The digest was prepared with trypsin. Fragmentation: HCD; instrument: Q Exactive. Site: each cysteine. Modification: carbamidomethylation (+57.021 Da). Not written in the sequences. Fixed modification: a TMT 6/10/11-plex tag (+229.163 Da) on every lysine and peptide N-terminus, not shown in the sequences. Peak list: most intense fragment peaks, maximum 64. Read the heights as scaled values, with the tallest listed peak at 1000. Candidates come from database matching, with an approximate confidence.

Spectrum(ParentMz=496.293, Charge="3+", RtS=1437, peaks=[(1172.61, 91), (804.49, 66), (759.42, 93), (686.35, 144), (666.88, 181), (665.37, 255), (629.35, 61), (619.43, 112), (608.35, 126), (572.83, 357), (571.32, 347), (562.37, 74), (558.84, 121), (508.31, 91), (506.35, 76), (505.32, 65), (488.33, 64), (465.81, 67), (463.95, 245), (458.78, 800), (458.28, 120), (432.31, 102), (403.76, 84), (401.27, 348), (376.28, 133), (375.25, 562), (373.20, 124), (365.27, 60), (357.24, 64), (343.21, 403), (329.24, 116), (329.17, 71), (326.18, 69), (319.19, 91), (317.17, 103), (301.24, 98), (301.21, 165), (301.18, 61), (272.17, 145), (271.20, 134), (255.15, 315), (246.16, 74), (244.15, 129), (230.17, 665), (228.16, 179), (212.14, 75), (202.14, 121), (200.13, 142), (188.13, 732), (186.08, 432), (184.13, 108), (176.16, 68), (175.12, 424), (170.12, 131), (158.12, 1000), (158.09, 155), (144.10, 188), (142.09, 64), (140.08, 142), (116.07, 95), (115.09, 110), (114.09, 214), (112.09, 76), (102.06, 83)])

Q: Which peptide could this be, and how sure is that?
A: VKDDVEAPR
P(correct): 99%

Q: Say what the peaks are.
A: Imm-E (102.06) | Imm-R-NH3 (112.09) | y1-NH3 (158.09) | y1 (175.12) | whole tag (230.17) | y2-NH3 (255.15) | y2 (272.17) | a1 (301.24) | y3-NH3 (326.18) | b1 (329.24) | y3 (343.21) | b3²⁺ (401.27) | b4²⁺ (458.78) | b5²⁺ (508.31) | y5 (571.32) | b6²⁺ (572.83) | b7²⁺ (608.35) | y6 (686.35)

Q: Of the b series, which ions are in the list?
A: b1, b3, b4, b5, b6 and b7.

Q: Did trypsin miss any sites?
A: Yes; the enzyme missed 1, after K2.

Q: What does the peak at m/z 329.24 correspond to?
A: Peak m/z 329.24 -> b1: the first residue (V), charge 1+.